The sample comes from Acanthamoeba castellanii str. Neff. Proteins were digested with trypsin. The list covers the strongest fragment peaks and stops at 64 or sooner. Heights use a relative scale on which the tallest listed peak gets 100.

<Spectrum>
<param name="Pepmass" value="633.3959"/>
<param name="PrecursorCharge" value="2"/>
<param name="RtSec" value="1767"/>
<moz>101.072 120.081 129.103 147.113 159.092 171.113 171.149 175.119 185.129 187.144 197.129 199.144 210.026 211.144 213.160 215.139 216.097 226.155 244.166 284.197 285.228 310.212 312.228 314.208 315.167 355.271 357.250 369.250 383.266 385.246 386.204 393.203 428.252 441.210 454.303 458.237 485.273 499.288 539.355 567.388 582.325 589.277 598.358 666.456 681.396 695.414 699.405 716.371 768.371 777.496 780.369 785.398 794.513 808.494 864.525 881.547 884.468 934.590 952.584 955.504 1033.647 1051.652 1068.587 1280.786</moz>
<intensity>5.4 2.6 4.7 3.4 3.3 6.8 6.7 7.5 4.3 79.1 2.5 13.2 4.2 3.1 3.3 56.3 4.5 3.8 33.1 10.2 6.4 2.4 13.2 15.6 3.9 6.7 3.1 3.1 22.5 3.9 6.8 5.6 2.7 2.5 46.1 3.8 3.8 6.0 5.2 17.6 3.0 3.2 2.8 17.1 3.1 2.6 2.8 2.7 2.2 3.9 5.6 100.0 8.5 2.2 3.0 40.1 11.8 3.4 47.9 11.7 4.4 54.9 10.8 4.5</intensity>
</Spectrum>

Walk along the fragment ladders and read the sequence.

Precursor at m/z 633.3959 and 2+, hence neutral mass 1264.777 Da.

Series: y; read from: C-terminus; start: water plus a proton (19.018):
y1 147.113: +128.095 = K
y2 244.166: +97.053 = P
y3 357.250: +113.084 = L/I
y4 454.303: +97.053 = P
y5 567.388: +113.085 = L/I
y6 666.456: +99.068 = V
y7 794.513: +128.057 = Q
y8 881.547: +87.034 = S
y9 952.584: +71.037 = A
y10 1051.652: +99.068 = V
Mass difference, last y ion to MH+: 214.13 = possibly L/I + T (order not shown)

Series: b; read from: N-terminus; start: a proton (1.007):
b2 215.139: +214.132 = possibly L/I + T (order not shown)
b3 314.208: +99.069 = V
b4 385.246: +71.038 = A
b 699.405: +314.159 = possibly K + W (order not shown)

Together the steps give [214.132 Da]VASQVLPLPK, with each open stretch written as its mass. Read L as L or I.

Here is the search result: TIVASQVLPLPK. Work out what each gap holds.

214.132: TI, 214.132 by calculation
Calculated mass 1264.775 Da; observed 1264.777 Da.

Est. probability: 0.99
Peak assignments: a2 187.144, b2 215.139, y10 1051.652, y9 952.584, y4 454.303, y8 881.547, y2 244.166, y5 567.388, y6 666.456, b3 314.208, internal IVA 284.197, y7 794.513, internal VA 171.113, internal VASQ 386.204, Q immonium 101.072, y1-H2O 129.103, internal SQ 216.097, y10-H2O 1033.647, y7-NH3 777.496, b4 385.246, internal SQV 315.167, y2-H2O 226.155, y1 147.113, internal IV 213.160, b7-H2O 681.396, internal LP 211.144, y3 357.250, y8-NH3 864.525, b6-H2O 582.325, b7 699.405, internal SQVL 428.252, b2-H2O 197.129, internal VLP 310.212